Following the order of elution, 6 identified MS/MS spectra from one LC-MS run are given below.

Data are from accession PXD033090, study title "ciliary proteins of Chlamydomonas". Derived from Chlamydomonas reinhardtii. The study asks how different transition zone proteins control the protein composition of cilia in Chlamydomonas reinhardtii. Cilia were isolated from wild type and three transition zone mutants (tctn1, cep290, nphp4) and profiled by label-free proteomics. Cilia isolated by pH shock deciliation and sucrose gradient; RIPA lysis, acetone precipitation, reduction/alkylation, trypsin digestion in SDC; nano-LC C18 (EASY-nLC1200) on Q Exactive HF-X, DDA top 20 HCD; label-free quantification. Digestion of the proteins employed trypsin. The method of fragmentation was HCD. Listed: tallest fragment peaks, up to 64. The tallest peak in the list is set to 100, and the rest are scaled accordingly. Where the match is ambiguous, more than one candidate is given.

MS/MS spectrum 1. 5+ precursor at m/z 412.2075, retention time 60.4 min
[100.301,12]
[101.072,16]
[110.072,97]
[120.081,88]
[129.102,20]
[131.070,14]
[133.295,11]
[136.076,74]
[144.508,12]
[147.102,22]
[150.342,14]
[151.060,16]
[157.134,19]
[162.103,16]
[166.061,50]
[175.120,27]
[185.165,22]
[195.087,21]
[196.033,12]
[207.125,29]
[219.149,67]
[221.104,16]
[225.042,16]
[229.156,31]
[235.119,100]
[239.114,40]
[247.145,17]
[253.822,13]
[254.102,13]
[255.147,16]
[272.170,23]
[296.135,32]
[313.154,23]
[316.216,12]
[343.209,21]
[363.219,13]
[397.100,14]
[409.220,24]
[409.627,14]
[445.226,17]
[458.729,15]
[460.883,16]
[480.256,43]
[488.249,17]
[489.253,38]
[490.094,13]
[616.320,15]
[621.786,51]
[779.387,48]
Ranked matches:
1. THGLAVPHPDGGHYC(cam)IAPR isolated at M+2 - 99%
Fragment ions:
m/z 110.07: imm(H)
m/z 136.08: imm(Y)
m/z 175.12: y1
m/z 221.10: b2-H2O
m/z 239.11: b2
m/z 255.15: y2-NH3
m/z 272.17: y2
m/z 296.14: b3
m/z 343.21: y3
m/z 409.22: b4
m/z 458.73: y7 2+
m/z 480.26: b5
m/z 616.32: y5
m/z 621.79: y11 2+
m/z 779.39: y6

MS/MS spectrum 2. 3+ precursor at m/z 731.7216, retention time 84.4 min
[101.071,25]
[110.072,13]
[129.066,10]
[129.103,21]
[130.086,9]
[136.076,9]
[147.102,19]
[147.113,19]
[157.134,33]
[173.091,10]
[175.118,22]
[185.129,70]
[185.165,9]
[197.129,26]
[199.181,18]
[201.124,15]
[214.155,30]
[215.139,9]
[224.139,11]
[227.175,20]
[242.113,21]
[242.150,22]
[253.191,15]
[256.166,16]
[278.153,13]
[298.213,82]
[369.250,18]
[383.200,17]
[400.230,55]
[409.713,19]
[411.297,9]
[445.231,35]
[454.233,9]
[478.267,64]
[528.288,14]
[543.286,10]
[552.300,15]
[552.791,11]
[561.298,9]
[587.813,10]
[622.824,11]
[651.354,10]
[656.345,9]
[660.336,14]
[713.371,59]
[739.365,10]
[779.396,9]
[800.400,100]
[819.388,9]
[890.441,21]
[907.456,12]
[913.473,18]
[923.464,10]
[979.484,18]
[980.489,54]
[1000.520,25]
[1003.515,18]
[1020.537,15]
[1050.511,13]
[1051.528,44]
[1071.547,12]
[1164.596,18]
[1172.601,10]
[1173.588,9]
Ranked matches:
1. QLQTVHEAITASLSGQQPGAR isolated at M+1 - 99%
Fragment ions:
m/z 101.07: a1
m/z 110.07: imm(H)
m/z 129.07: int GA
m/z 157.13: int AI-CO
m/z 173.09: int TA
m/z 175.12: y1
m/z 185.13: int AI
m/z 197.13: int IT-H2O
m/z 201.12: int TV
m/z 214.16: a2
m/z 215.14: int IT
m/z 224.14: b2-H2O
m/z 242.15: b2
m/z 383.20: y4-NH3
m/z 400.23: y4
m/z 409.71: b7-H2O 2+
m/z 445.23: b8-H2O 2+
m/z 454.23: b8 2+
m/z 528.29: y5
m/z 552.30: b10-H2O 2+
m/z 552.79: b10-NH3 2+
m/z 561.30: b10 2+
m/z 587.81: b11-H2O 2+
m/z 656.35: y6
m/z 713.37: y7
m/z 800.40: y8
m/z 819.39: b7-NH3
m/z 890.44: b8-NH3
m/z 907.46: b8
m/z 913.47: y9
m/z 1000.52: y10
m/z 1003.52: b9-NH3
m/z 1020.54: b9
m/z 1071.55: y11
m/z 1172.60: y12

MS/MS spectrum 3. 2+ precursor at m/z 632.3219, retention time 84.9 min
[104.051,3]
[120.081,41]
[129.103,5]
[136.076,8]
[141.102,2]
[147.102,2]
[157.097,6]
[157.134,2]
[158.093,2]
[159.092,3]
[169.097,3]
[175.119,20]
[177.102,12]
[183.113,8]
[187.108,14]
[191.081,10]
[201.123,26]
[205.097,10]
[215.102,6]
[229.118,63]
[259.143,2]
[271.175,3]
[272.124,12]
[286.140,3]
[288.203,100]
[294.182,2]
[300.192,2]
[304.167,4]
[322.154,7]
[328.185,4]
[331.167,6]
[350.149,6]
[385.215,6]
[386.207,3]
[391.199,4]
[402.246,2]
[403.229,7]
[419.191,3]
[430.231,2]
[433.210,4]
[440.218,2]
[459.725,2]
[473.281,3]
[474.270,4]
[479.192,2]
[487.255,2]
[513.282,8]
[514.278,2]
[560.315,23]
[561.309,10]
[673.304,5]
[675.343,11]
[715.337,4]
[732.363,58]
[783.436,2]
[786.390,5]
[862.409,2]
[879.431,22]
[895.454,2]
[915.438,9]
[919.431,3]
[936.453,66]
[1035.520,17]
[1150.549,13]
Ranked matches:
1. IDVGFGNSAN(deam)LR - 95%
Fragment ions:
m/z 120.08: imm(F)
m/z 129.10: int VG-CO
m/z 157.10: int VG
m/z 158.09: y1-NH3
m/z 175.12: y1
m/z 177.10: int GF-CO
m/z 187.11: int DV-CO
m/z 201.12: a2
m/z 205.10: int GF
m/z 215.10: int DV
m/z 229.12: b2
m/z 271.18: y2-NH3
m/z 272.12: int DVG
m/z 288.20: y2
m/z 300.19: a3
m/z 304.17: int VGF
m/z 328.19: b3
m/z 386.21: y3-NH3
m/z 403.23: y3
m/z 419.19: int DVGF
m/z 440.22: y8 2+
m/z 459.73: y9-H2O 2+
m/z 474.27: y4
m/z 675.34: y6
m/z 715.34: y7-NH3
m/z 732.36: y7
m/z 862.41: y8-NH3
m/z 879.43: y8
m/z 919.43: y9-NH3
m/z 936.45: y9
m/z 1035.52: y10
m/z 1150.55: y11

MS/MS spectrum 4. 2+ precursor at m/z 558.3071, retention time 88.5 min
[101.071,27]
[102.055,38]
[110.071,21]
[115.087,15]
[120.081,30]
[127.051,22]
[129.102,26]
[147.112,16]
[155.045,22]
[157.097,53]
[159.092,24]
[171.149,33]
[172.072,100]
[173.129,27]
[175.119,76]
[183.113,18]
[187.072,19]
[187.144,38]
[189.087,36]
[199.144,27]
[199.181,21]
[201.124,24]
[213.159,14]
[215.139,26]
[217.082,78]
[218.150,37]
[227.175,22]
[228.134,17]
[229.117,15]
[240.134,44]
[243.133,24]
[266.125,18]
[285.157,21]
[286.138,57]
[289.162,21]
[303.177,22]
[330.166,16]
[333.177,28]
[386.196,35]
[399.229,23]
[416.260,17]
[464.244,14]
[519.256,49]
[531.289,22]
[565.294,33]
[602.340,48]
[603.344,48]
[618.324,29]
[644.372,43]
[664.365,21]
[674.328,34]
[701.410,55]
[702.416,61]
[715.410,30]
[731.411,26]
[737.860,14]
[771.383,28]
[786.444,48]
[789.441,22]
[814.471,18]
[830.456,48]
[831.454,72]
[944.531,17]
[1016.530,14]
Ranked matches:
1. GNIEVWLQR isolated at M+1 - 99%
Fragment ions:
m/z 101.07: imm(Q)
m/z 102.06: imm(E)
m/z 155.05: b2-NH3
m/z 159.09: imm(W)
m/z 172.07: b2
m/z 175.12: y1
m/z 285.16: b3
m/z 303.18: y2
m/z 416.26: y3
m/z 602.34: y4
m/z 603.34: y4 isotope
m/z 701.41: y5
m/z 702.42: y5 isotope
m/z 830.46: y6
m/z 831.45: y6 isotope

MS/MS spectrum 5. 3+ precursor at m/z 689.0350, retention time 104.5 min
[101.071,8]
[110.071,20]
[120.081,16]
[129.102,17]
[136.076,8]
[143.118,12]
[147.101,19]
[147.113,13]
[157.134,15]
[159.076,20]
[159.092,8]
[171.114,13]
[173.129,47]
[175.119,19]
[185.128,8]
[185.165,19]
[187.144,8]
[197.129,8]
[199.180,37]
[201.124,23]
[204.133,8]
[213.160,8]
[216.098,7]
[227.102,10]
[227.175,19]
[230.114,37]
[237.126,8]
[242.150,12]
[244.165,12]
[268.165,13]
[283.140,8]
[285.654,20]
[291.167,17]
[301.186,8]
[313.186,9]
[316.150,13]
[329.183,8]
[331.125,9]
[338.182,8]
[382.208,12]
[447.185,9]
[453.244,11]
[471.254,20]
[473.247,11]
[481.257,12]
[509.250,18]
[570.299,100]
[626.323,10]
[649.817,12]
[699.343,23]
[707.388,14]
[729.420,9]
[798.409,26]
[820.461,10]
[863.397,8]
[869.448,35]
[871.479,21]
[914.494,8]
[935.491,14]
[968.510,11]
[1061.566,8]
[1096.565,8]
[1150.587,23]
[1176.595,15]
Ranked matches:
1. SAAVAAVAAAGGAGAVAVEPPSGGR isolated at M+1 - 99%
Fragment ions:
m/z 159.08: b2
m/z 175.12: y1
m/z 230.11: b3
m/z 237.13: y5 2+
m/z 242.15: int AAV
m/z 285.65: y6 2+
m/z 301.19: a4
m/z 313.19: int AAVA
m/z 329.18: b4
m/z 382.21: b5-H2O
m/z 453.24: b6-H2O
m/z 471.25: b6
m/z 473.25: y5
m/z 570.30: y6
m/z 699.34: y7
m/z 798.41: y8
m/z 869.45: y9
m/z 968.51: b13
m/z 1096.57: b15
m/z 1150.59: y13-NH3

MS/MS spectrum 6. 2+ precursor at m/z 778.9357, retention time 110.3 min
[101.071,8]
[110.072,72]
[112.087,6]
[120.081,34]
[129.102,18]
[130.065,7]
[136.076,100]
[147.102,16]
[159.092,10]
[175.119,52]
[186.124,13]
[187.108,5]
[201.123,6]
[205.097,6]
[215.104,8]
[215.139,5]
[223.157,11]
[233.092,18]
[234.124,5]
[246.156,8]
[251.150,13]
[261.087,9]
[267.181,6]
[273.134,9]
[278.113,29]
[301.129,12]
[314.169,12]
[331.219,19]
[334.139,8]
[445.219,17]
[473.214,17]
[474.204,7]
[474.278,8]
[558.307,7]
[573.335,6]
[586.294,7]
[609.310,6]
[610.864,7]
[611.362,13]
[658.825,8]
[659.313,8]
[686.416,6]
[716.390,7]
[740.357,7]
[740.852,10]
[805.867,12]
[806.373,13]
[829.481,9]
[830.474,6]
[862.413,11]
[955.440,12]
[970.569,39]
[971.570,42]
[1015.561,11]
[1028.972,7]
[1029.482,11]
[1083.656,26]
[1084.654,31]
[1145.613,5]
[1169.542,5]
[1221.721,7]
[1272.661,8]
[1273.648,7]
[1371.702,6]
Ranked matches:
1. ATYHLGNLLVAVER isolated at M+1 - 85%
2. other - 15%
Fragment ions:
m/z 110.07: imm(H)
m/z 112.09: imm(R-NH3)
m/z 136.08: imm(Y)
m/z 175.12: y1
m/z 445.22: a4
m/z 473.21: b4
m/z 558.31: a5
m/z 573.34: y5
m/z 586.29: b5
m/z 610.86: y11 2+
m/z 611.36: y11 2+ isotope
m/z 686.42: y6
m/z 970.57: y9
m/z 971.57: y9 isotope
m/z 1083.66: y10
m/z 1084.65: y10 isotope